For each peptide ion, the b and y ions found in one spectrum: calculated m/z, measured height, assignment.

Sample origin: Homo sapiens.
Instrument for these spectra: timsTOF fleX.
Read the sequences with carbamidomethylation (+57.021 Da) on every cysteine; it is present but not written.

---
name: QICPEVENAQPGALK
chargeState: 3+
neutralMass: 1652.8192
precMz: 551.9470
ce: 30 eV
moz: [798.447,856.387,927.489,970.430,1026.558,1041.467]
int: [77,98,100,94,54,23]
annotation: ["y8","b7","y9","b8","y10","b9"]

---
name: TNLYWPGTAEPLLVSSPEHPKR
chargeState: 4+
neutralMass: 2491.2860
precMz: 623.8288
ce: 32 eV
moz: [850.453,859.465,907.992,933.446,937.485,1004.484,1036.553,1133.526,1149.637]
int: [6,100,28,12,34,13,25,21,13]
annotation: ["y7","y16++","y17++","b8","y8","b9","y9","b10","y10"]

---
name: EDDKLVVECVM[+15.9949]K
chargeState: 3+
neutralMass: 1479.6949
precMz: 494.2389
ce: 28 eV
moz: [301.145,682.290,781.358,880.427,928.462,993.511,1088.493]
int: [2,100,16,2,3,7,4]
annotation: ["b5++","y5","y6","y7","b8","y8","b9"]